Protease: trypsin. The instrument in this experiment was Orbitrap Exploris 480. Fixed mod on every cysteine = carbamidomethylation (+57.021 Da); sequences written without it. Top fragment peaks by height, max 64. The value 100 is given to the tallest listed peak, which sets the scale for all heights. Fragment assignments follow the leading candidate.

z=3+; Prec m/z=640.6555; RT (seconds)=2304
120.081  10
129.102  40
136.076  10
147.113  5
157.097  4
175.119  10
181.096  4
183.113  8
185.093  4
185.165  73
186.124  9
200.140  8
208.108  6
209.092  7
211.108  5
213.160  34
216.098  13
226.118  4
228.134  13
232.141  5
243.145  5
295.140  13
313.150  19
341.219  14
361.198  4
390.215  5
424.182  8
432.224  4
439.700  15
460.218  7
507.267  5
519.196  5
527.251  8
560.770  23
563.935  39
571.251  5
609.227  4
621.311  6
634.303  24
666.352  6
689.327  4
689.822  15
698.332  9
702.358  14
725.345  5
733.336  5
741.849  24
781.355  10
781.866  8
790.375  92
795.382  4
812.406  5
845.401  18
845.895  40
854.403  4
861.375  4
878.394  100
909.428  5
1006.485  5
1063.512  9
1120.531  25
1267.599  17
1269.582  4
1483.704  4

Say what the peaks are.
175.12 y1, 232.14 y2, 507.27 y4, 621.31 y5, 878.39 y7, 439.70 y7++, 1006.49 y8, 1063.51 y9, 1120.53 y10, 560.77 y10++, 1267.60 y11, 634.30 y11++, 698.33 y12++, 741.85 y13++, 790.38 y14++, 527.25 y14+++, 854.40 y15++, 213.16 b2, 341.22 b3, 861.38 y7-NH3, 689.82 y12-NH3++, 733.34 y13-NH3++, 781.87 y14-NH3++, 845.40 y15-H2O++, 845.90 y15-NH3++, 185.17 a2, 157.10 internal PS-CO, 185.09 internal PS, 186.12 internal GK, 200.14 internal VQ-CO, 216.10 internal SQ, 226.12 internal QP, 228.13 internal VQ, 243.15 internal GGK, 295.14 internal QPS-H2O, 313.15 internal QPS, 390.22 internal FGGK, 460.22 internal PSQF, 120.08 immonium F

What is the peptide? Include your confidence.
LVQPSQFGGKPCNFQGR, firm, 99%